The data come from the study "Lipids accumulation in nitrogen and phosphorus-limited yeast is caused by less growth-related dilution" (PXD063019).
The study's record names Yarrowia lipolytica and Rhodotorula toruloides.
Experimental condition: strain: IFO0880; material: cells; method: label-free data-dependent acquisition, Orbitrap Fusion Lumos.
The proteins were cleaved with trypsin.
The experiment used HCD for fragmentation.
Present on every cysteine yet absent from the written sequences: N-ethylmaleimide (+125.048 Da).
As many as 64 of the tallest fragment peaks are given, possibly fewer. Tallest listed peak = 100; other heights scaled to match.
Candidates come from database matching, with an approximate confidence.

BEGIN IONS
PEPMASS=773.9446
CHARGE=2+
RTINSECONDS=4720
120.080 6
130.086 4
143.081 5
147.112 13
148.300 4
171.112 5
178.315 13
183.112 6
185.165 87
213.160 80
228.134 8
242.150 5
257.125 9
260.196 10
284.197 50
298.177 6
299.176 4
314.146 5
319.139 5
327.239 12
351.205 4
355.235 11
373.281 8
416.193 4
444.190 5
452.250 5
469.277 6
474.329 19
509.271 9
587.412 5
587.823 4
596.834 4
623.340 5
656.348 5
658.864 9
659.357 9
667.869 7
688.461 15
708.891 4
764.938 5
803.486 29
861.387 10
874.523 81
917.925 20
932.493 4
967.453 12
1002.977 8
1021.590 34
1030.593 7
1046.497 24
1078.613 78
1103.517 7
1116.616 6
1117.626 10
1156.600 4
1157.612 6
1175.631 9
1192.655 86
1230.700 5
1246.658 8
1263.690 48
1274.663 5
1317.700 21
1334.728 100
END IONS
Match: IVAANGFADTITLIK
How sure: near certain
Competing matches: none
Mods: none
Formula: C71H119N17O21
Mass error: -1.3 ppm
Ion assignments: 120.080: immonium F | 130.086: y1-NH3 | 143.081: int. AA | 147.112: y1 | 171.112: int. VA | 185.165: a2 | 213.160: b2 | 242.150: int. VAA | 257.125: int. AAN | 260.196: y2 | 284.197: b3 | 314.146: int. AANG | 319.139: int. NGF | 327.239: a4 | 355.235: b4 | 373.281: y3 | 452.250: b5-NH3 | 469.277: b5 | 474.329: y4 | 509.271: b6-NH3 | 587.412: y5 | 587.823: y11-H2O++ | 596.834: y11++ | 623.340: y12-H2O++ | 658.864: y13-H2O++ | 659.357: y13-NH3++ | 667.869: y13++ | 688.461: y6 | 708.891: y14-NH3++ | 764.938: parent-H2O++ | 803.486: y7 | 874.523: y8 | 1021.590: y9 | 1078.613: y10 | 1156.600: b12-H2O | 1175.631: y11-NH3 | 1192.655: y11 | 1246.658: y12-NH3 | 1263.690: y12 | 1317.700: y13-NH3 | 1334.728: y13